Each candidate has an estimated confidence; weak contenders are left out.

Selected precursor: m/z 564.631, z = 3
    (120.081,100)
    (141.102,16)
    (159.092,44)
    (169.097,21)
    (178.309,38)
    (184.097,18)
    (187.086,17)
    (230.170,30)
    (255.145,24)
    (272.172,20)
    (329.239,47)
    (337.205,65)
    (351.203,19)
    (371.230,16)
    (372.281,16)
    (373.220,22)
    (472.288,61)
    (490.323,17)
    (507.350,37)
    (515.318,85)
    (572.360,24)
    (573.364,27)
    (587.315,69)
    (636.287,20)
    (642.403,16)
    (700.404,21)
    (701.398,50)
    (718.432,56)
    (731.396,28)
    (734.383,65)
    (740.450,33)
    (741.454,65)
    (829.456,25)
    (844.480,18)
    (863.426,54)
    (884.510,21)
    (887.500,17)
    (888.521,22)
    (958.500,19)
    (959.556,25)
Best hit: [+229.1629]-VWWQEFDVTPR - 0.99
Chemical formula: C78[13C]4H115N18[15N]O20; Bonds covered: 9 of 10; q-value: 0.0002; Observed mass: 1690.871 Da
Annotation: {"imm. F": 120.081, "b2": 515.318, "y5": 587.315, "y6": 734.383, "y4": 472.288, "y7": 863.426, "b3": 701.398, "b1": 329.239, "imm. W": 159.092, "tag ion": 230.170, "b4": 829.456, "y2-17": 255.145, "y3": 373.220, "y2": 272.172, "b5": 958.500}

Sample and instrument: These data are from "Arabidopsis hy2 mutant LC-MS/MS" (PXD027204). Biological source: Arabidopsis thaliana. Recorded for this sample: strain: Col-4; material: seedlings; genotype: wild type; medium: half-strength Murashige and Skoog, 1% sucrose, agar; fraction: 5. Proteins were proteolysed with trypsin. Instrument: Orbitrap Fusion Lumos; fragmentation: HCD.